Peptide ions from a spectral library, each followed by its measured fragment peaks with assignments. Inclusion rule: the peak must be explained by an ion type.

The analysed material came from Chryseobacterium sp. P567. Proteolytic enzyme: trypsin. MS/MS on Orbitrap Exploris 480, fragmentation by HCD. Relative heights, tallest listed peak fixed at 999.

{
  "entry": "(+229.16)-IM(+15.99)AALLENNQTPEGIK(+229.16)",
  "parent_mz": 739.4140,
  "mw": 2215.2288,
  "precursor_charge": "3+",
  "moz": [199.108, 227.103, 230.170, 243.109, 243.134, 284.124, 315.259, 343.254, 376.276, 386.742, 437.267, 489.360, 546.381, 561.325, 568.365, 632.363, 657.414, 675.424, 681.450, 717.456, 745.447, 754.464, 772.476, 794.533, 858.530, 873.523, 923.576, 987.574, 1037.617, 1101.617, 1151.661, 1215.657],
  "i": [99, 110, 284, 45, 45, 59, 70, 78, 480, 203, 30, 100, 377, 83, 74, 256, 46, 163, 144, 41, 520, 33, 999, 101, 280, 159, 88, 194, 37, 80, 34, 62],
  "annotation": ["int(TP)", "int(PE)", "whole tag", "int(NQ)", "int(LE)", "int(PEG)", "a1", "b1", "y1", "y5 2+", "y6 2+", "y2", "y3", "b3", "b4-CH4SO", "b4", "y4-H2O", "y4", "b5-CH4SO", "a5", "b5", "y5-H2O", "y5", "b6-CH4SO", "b6", "y6", "b7-CH4SO", "b7", "b8-CH4SO", "b8", "b9-CH4SO", "b9"]
}
Conf.: 99%

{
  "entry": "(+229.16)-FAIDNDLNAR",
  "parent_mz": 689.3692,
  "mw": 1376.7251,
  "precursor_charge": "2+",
  "moz": [112.087, 158.092, 175.119, 186.087, 228.134, 229.130, 230.077, 230.170, 246.156, 343.173, 345.104, 349.243, 360.199, 377.238, 420.280, 448.275, 456.256, 458.189, 473.282, 533.365, 561.359, 571.280, 588.308, 676.386, 680.363, 680.857, 685.326, 702.352, 790.428, 800.350, 817.378, 887.440, 888.427, 905.454, 930.462, 984.474, 1001.499, 1018.539, 1104.588, 1132.582],
  "i": [61, 131, 420, 46, 33, 84, 60, 711, 91, 121, 60, 236, 65, 393, 107, 388, 37, 24, 990, 46, 297, 28, 53, 576, 70, 103, 73, 753, 103, 32, 188, 27, 48, 999, 194, 24, 445, 144, 30, 146],
  "annotation": ["immonium R-NH3", "y1-NH3", "y1", "int(NA)", "int(LN)", "y2-NH3", "int(DN)", "whole tag", "y2", "y3-NH3", "int(DND)", "a1", "y3", "b1", "a2", "b2", "y4-NH3", "int(IDND)", "y4", "a3", "b3", "y5-NH3", "y5", "b4", "prec-H2O 2+", "prec-NH3 2+", "y6-NH3", "y6", "b5", "y7-NH3", "y7", "b6-H2O", "b6-NH3", "b6", "y8", "y9-NH3", "y9", "b7", "a8", "b8"]
}
Conf.: 99%